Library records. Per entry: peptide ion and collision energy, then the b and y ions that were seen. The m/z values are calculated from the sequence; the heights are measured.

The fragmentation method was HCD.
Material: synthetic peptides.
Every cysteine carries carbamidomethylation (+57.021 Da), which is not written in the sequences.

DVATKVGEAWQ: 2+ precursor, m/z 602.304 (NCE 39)
[
147.08		1.000 <y1>
215.10		0.443 <b2>
286.14		0.213 <b3>
333.16		0.191 <y2>
387.19		0.106 <b4>
404.19		0.019 <y3>
495.26		0.009 <y9 2+>
515.28		0.085 <b5>
529.27		0.004 <b10 2+>
590.26		0.009 <y5>
614.35		0.062 <b6>
689.33		0.017 <y6>
800.41		0.022 <b8>
817.42		0.040 <y7>
871.45		0.024 <b9>
918.47		0.033 <y8>
989.51		0.048 <y9>
]

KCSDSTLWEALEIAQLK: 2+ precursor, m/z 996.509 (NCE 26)
[
147.11		0.197 <y1>
260.20		0.562 <y2>
289.13		0.279 <b2>
376.16		0.097 <b3>
388.26		0.319 <y3>
459.29		0.823 <y4>
491.19		0.564 <b4>
572.38		0.511 <y5>
578.22		0.152 <b5>
646.30		0.123 <b11 2+>
679.27		0.261 <b6>
701.42		0.417 <y6>
710.82		0.456 <b12 2+>
767.37		0.158 <b13 2+>
792.36		0.746 <b7>
802.88		0.123 <b14 2+>
814.50		0.292 <y7>
866.91		0.144 <b15 2+>
885.54		0.561 <y8>
923.46		0.197 <b16 2+>
932.46		0.189 <y16 2+>
978.43		0.302 <b8>
1014.58		0.741 <y9>
1107.48		0.350 <b9>
1178.51		0.183 <b10>
1200.66		1.000 <y10>
1291.60		0.313 <b11>
1313.75		0.424 <y11>
1414.79		0.195 <y12>
1420.64		0.465 <b12>
1501.83		0.349 <y13>
1533.73		0.275 <b13>
1604.76		0.181 <b14>
1616.85		0.163 <y14>
1703.89		0.383 <y15>
1732.82		0.176 <b15>
1845.91		0.059 <b16>
1863.92		0.219 <y16>
]

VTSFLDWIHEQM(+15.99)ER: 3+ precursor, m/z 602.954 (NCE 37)
[
175.12		0.261 <y1>
201.12		0.464 <b2>
304.16		0.081 <y2>
423.18		0.600 <y6 2+>
451.20		0.097 <y3>
479.72		0.116 <y7 2+>
572.76		0.220 <y8 2+>
579.26		0.253 <y4>
630.28		0.251 <y9 2+>
686.82		0.283 <y10 2+>
708.30		0.471 <y5>
760.35		0.118 <y11 2+>
803.87		0.114 <y12 2+>
845.36		1.000 <y6>
854.39		0.031 <y13 2+>
958.44		0.359 <y7>
1144.52		0.112 <y8>
1259.55		0.143 <y9>
1372.63		0.020 <y10>
]

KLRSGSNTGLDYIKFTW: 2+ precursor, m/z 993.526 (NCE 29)
[
205.10		0.058 <y1>
242.19		0.069 <b2>
306.14		0.089 <y2>
398.29		0.043 <b3>
451.25		0.007 <b9 2+>
453.21		0.034 <y3>
507.79		0.040 <b10 2+>
542.34		0.008 <b5>
565.30		0.315 <b11 2+>
581.31		0.346 <y4>
629.37		0.010 <b6>
646.83		0.469 <b12 2+>
694.39		0.093 <y5>
703.38		0.445 <b13 2+>
743.42		0.042 <b7>
767.42		0.453 <b14 2+>
840.96		1.000 <b15 2+>
844.46		0.040 <b8>
857.46		0.096 <y6>
872.94		0.031 <y15 2+>
891.48		0.830 <b16 2+>
901.48		0.027 <b9>
929.48		0.025 <y16 2+>
972.48		0.022 <y7>
1014.57		0.084 <b10>
1129.60		0.338 <b11>
1142.59		0.009 <y9>
1292.66		0.127 <b12>
1405.74		0.192 <b13>
]

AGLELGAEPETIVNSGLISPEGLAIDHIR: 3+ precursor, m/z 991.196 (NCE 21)
[
175.12		0.019 <y1>
242.15		0.095 <b3>
288.20		0.004 <y2>
371.19		0.302 <b4>
425.26		0.019 <y3>
447.76		0.008 <y8 2+>
484.28		0.348 <b5>
540.29		0.025 <y4>
541.30		0.123 <b6>
560.81		0.061 <y10 2+>
604.33		0.094 <y11 2+>
612.34		0.209 <b7>
653.37		0.015 <y5>
660.87		0.032 <y12 2+>
717.41		0.006 <y13 2+>
724.41		0.032 <y6>
741.38		0.487 <b8>
745.92		0.014 <y14 2+>
789.44		0.011 <y15 2+>
838.43		0.006 <b9>
846.46		0.031 <y16 2+>
894.52		0.019 <y8>
895.99		0.038 <y17 2+>
952.53		0.017 <y18 2+>
967.47		0.014 <b10>
1003.06		0.023 <y19 2+>
1023.56		0.005 <y9>
1067.58		0.011 <y20 2+>
1068.52		0.011 <b11>
1116.11		1.000 <y21 2+>
1120.61		0.101 <y10>
1180.63		0.342 <y22 2+>
1181.60		0.229 <b12>
1207.64		0.103 <y11>
1216.15		0.238 <y23 2+>
1244.66		0.801 <y24 2+>
1280.67		0.017 <b13>
1301.20		0.247 <y25 2+>
1320.73		0.023 <y12>
1365.72		0.038 <y26 2+>
1490.83		0.009 <y14>
1538.77		0.009 <b16>
1577.86		0.007 <y15>
1651.85		0.018 <b17>
1764.94		0.012 <b18>
1851.97		0.007 <b19>
]

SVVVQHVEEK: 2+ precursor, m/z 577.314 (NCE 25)
[
147.11		0.216 <y1>
187.11		0.494 <b2>
276.16		0.174 <y2>
286.18		0.434 <b3>
385.20		0.028 <y6 2+>
385.24		0.096 <b4>
434.73		0.181 <y7 2+>
484.26		1.000 <y8 2+>
504.26		0.082 <b9 2+>
504.27		0.082 <y4>
513.30		0.019 <b5>
533.80		0.043 <y9 2+>
641.33		0.223 <y5>
650.36		0.054 <b6>
749.43		0.062 <b7>
769.38		0.326 <y6>
868.45		0.504 <y7>
878.47		0.139 <b8>
967.52		0.424 <y8>
1007.52		0.056 <b9>
]

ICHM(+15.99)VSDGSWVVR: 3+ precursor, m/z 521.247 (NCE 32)
[
175.12		0.903 <y1>
274.12		0.135 <b2>
274.19		0.434 <y2>
279.61		0.172 <b4 2+>
280.17		0.120 <y4 2+>
329.15		0.109 <b5 2+>
372.66		0.066 <b6 2+>
373.26		1.000 <y3>
411.18		0.264 <b3>
430.18		0.061 <b7 2+>
558.22		0.337 <b4>
559.34		0.816 <y4>
644.81		0.075 <y11 2+>
646.37		0.316 <y5>
703.39		0.637 <y6>
724.82		0.141 <y12 2+>
818.42		0.627 <y7>
859.34		0.062 <b7>
905.45		0.449 <y8>
1003.40		0.064 <b9>
1004.52		0.061 <y9>
]

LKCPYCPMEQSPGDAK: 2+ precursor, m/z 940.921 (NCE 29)
[
147.11		0.030 <y1>
218.15		0.284 <y2>
242.19		0.431 <b2>
390.20		0.051 <y4>
402.22		1.000 <b3>
487.25		0.485 <y5>
574.28		0.213 <y6>
702.34		0.082 <y7>
740.32		0.148 <y13 2+>
820.33		0.637 <y14 2+>
822.36		0.145 <b6>
831.38		0.080 <y8>
884.38		0.194 <y15 2+>
1059.48		0.783 <y10>
1219.51		0.244 <y11>
1382.57		0.064 <y12>
1479.62		0.688 <y13>
1639.65		0.078 <y14>
]

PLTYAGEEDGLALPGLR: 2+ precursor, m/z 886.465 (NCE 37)
[
175.12		0.436 <y1>
211.14		1.000 <b2>
312.19		0.483 <b3>
442.28		0.961 <y4>
475.26		0.129 <b4>
546.29		0.087 <b5>
555.36		0.150 <y5>
626.40		0.155 <y6>
796.50		0.937 <y8>
911.53		0.217 <y9>
1040.57		0.243 <y10>
1226.64		0.669 <y12>
1297.67		0.481 <y13>
1460.74		0.203 <y14>
1561.79		0.103 <y15>
]

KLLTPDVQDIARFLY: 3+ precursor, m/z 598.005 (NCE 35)
[
182.08		0.667 <y1>
242.19		0.062 <b2>
277.19		0.003 <b5 2+>
295.17		0.068 <y2>
334.70		0.028 <b6 2+>
355.27		0.224 <b3>
384.24		0.061 <b7 2+>
391.73		0.029 <y6 2+>
442.23		0.009 <y3>
449.25		0.005 <y7 2+>
456.32		0.412 <b4>
505.78		0.044 <b9 2+>
513.27		0.018 <y8 2+>
562.32		0.004 <b10 2+>
598.33		0.192 <y4>
668.40		0.878 <b6>
668.85		0.034 <y11 2+>
669.37		1.000 <y5>
675.89		0.245 <b12 2+>
719.37		0.009 <y12 2+>
749.42		0.290 <b13 2+>
767.47		0.323 <b7>
782.46		0.334 <y6>
805.97		0.128 <b14 2+>
895.52		0.046 <b8>
897.48		0.673 <y7>
1010.55		0.200 <b9>
1025.54		0.109 <y8>
1124.61		0.011 <y9>
]

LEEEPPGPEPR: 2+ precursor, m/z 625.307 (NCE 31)
[
175.12		0.374 <y1>
243.13		0.453 <b2>
272.17		0.199 <y2>
326.67		0.117 <y6 2+>
372.18		0.188 <b3>
375.20		0.925 <y7 2+>
555.29		0.133 <y5>
652.34		0.283 <y6>
749.39		1.000 <y7>
878.44		0.138 <y8>
1007.48		0.286 <y9>
]